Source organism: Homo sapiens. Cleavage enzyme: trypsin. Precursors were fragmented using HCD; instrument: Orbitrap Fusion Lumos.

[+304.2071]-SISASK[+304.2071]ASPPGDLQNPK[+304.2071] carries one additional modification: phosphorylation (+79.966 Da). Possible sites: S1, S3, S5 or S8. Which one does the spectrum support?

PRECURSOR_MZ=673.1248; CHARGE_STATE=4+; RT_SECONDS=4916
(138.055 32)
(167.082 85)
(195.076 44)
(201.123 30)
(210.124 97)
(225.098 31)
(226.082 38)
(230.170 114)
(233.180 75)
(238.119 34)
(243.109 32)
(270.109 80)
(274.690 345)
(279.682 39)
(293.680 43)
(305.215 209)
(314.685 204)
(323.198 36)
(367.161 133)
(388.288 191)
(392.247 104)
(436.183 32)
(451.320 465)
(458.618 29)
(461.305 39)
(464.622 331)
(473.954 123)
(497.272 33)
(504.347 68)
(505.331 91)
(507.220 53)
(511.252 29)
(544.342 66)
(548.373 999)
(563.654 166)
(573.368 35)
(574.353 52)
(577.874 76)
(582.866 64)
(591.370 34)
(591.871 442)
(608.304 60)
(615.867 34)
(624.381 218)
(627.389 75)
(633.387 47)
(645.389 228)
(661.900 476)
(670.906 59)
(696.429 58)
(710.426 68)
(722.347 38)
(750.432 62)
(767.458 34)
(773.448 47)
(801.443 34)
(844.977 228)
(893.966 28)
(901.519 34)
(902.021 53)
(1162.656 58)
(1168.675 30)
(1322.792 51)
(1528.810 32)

The modification resides on S8; written in full, [+304.2071]-SISASK[+304.2071]AS[+79.9663]PPGDLQNPK[+304.2071]. Looking at b6^2 at 591.871, b7^2 at 627.389 and b5 at 750.432, the match is with S8, not with S5. Placement on S8 fits b6^2 at 591.871, b7^2 at 627.389 and b5 at 750.432; placement on S3 does not. S8 fits b1 at 392.247, b2 at 505.331 and b6^2 at 591.871; the alternative, S1, fails to.

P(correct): 95%
Peak annotations:
y2 548.373
b8-98^2 661.900
y1 451.320
b6^2 591.871
y2^2 274.690
b4-18 645.389
b12-98^2 844.977
cleaved tag 305.215
internal PPGD 367.161
b1 392.247
b2 505.331
internal PGD 270.109
b7^2 627.389
b9-98^2 710.426
internal K[+304.2071]A 504.347
b6-18^2 582.866
b5 750.432
internal PPGDLQ 608.304
b13-98^2 iso1 902.021
b3-18 574.353
b8-98 1322.792
y4-17 773.448
y3-17^2 323.198
b13-98^2 901.519
internal QN 243.109
internal IS 201.123
internal PGDLQ 511.252
b12^2 893.966